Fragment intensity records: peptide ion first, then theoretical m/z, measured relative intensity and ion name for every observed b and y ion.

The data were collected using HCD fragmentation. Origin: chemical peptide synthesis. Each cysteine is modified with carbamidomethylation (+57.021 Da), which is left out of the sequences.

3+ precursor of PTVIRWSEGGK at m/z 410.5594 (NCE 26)
147.113[0.050] y1
199.108[0.060] b2
204.134[0.030] y2
261.156[0.090] y3
390.198[0.010] y4
410.209[0.020] y7(2+)
466.751[0.120] y8(2+)
477.230[0.020] y5
485.261[0.020] b8(2+)
513.772[0.010] b9(2+)
516.285[0.430] y9(2+)
542.283[0.020] b10(2+)
566.809[1.000] y10(2+)
663.310[0.030] y6
819.411[0.020] y7
932.495[0.040] y8

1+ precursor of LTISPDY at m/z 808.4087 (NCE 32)
182.081[0.040] y1
215.139[0.160] b2
297.108[0.180] y2
328.223[0.010] b3
394.161[1.000] y3
415.255[0.090] b4
481.193[0.360] y4

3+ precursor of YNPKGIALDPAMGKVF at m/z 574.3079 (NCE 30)
166.086[0.250] y1
265.155[0.060] y2
278.114[0.290] b2
372.706[0.020] b7(2+)
375.204[1.000] y7(2+)
393.250[0.040] y3
429.248[0.020] b8(2+)
432.718[0.040] y8(2+)
450.271[0.180] y4
486.761[0.040] b9(2+)
503.261[0.010] b4
535.287[0.020] b10(2+)
560.283[0.030] b5
570.806[0.010] b11(2+)
581.312[0.240] y5
652.349[0.160] y6
673.367[0.070] b6
722.405[0.050] y14(2+)
744.404[0.130] b7
749.401[0.320] y7
778.419[0.010] b15(2+)
857.488[0.040] b8
864.428[0.030] y8
972.515[0.240] b9
977.512[0.020] y9
1140.605[0.010] b11

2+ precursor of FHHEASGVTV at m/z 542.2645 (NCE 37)
110.071[0.140] immonium H
118.086[0.250] y1
219.134[1.000] y2
285.135[0.290] b2
383.667[0.160] b7(2+)
422.194[0.320] b3
433.201[0.050] b8(2+)
551.236[0.200] b4
622.273[0.140] b5
709.305[0.080] b6
766.327[0.430] b7
865.395[0.230] b8

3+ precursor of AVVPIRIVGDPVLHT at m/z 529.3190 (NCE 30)
120.066[0.030] y1
171.113[0.620] b2
257.124[0.340] y2
270.181[0.120] b3
283.668[0.070] y5(2+)
370.208[0.100] y3
469.277[0.010] y4
553.819[0.010] y10(2+)
566.330[0.260] y5
608.874[0.030] b12(2+)
610.362[0.060] y11(2+)
658.888[1.000] y12(2+)
708.422[0.300] y13(2+)
738.378[0.040] y7

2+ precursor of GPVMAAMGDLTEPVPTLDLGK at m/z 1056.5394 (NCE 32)
147.113[0.020] y1
155.081[0.140] b2
204.134[0.100] y2
254.150[0.240] b3
317.218[0.120] y3
385.190[0.090] b4
432.245[0.160] y4
456.228[0.130] b5
527.265[0.220] b6
545.329[0.070] y5
646.377[0.030] y6
658.305[0.080] b7
715.327[0.020] b8
743.430[1.000] y7
830.354[0.050] b9
842.498[0.030] y8
939.551[0.460] y9
943.438[0.030] b10
1044.485[0.020] b11
1068.594[0.090] y10
1169.641[0.140] y11
1173.528[0.030] b12
1282.725[0.080] y12
1369.649[0.020] b14
1397.752[0.050] y13
1454.774[0.180] y14
1585.814[0.100] y15
1656.851[0.080] y16
1727.888[0.040] y17

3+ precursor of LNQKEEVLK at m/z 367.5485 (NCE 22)
147.113[0.110] y1
228.134[0.070] b2
260.197[0.080] y2
356.193[0.050] b3
359.265[0.060] y3
371.690[0.010] b6(2+)
373.226[0.050] y6(2+)
437.256[0.110] y7(2+)
488.308[0.060] y4
494.277[1.000] y8(2+)
617.350[0.060] y5
745.445[0.050] y6
841.441[0.020] b7

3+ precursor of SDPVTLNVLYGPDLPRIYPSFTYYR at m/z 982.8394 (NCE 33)
175.119[0.273] y1
203.066[0.051] b2
300.119[0.263] b3
399.187[0.091] b4
500.235[0.111] b5
501.246[0.061] y3
613.319[0.111] b6
731.878[0.162] y11(2+)
788.420[1.000] y12(2+)
894.459[0.121] y14(2+)
922.970[0.515] y15(2+)
933.446[0.111] y7
1004.502[0.525] y16(2+)
1061.044[0.768] y17(2+)
1096.510[0.071] y8
1110.578[0.313] y18(2+)
1159.599[0.061] b11
1167.599[0.687] y19(2+)
1209.594[0.071] y9
1224.141[0.313] y20(2+)
1274.665[0.556] y21(2+)
1324.200[0.091] y22(2+)
1372.726[0.061] y23(2+)